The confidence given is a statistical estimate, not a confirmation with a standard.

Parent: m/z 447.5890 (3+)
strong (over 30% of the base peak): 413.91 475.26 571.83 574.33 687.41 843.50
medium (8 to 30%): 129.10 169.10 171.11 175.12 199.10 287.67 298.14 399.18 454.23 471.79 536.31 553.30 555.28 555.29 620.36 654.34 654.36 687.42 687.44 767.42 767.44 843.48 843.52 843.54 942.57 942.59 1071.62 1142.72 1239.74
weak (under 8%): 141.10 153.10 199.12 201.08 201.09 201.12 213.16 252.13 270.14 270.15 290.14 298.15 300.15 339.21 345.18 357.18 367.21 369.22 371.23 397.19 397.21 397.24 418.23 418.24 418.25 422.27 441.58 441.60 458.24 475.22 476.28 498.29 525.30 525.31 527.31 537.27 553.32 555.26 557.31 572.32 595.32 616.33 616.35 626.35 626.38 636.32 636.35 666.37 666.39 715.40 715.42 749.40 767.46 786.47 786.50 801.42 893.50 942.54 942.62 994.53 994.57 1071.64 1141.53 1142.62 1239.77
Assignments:
m/z 141.10: int. PA-CO
m/z 169.10: int. PA
m/z 171.11: a2
m/z 175.12: y1
m/z 199.10: b2
m/z 201.09: int. AE
m/z 201.12: y3-NH3^2+
m/z 213.16: int. VL
m/z 252.13: b3-H2O
m/z 270.15: b3
m/z 287.67: y5^2+
m/z 290.14: y2
m/z 298.14: int. PAE
m/z 300.15: int. AEV
m/z 399.18: b4
m/z 413.91: y12^3+
m/z 418.24: y3
m/z 441.58: p-H2O^3+
m/z 454.23: int. PAEVG
m/z 458.24: y4-NH3
m/z 471.79: y9^2+
m/z 475.26: y4
m/z 527.31: y10-H2O^2+
m/z 536.31: y10^2+
m/z 537.27: b6-H2O
m/z 553.30: int. PAEVGV
m/z 555.28: b6
m/z 557.31: y5-NH3
m/z 571.83: y11^2+
m/z 574.33: y5
m/z 620.36: y12^2+
m/z 626.35: a7
m/z 636.35: b7-H2O
m/z 654.34: b7
m/z 687.41: y6
m/z 749.40: b8-H2O
m/z 767.44: b8
m/z 786.47: y7
m/z 843.50: y8
m/z 942.57: y9
m/z 1071.62: y10
m/z 1142.62: y11
m/z 1239.74: y12
ID: TPAEVGVLVGKDR
Estimated confidence: 0.99
Modified residues: none; Formula: C58H101N17O19; Theoretical neutral mass: 1339.7460 Da; Matched intensity: 64%; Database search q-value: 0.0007; Protein match: Profilin-1 (PFN1, P07737); Organism: Homo sapiens; Precursor neutral mass: 1339.745 Da

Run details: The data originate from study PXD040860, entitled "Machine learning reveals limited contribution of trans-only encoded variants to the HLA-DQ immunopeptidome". The sample was prepared from Homo sapiens. The experiment did not involve protease digestion of the sample. Instrument of acquisition: TripleTOF 5600.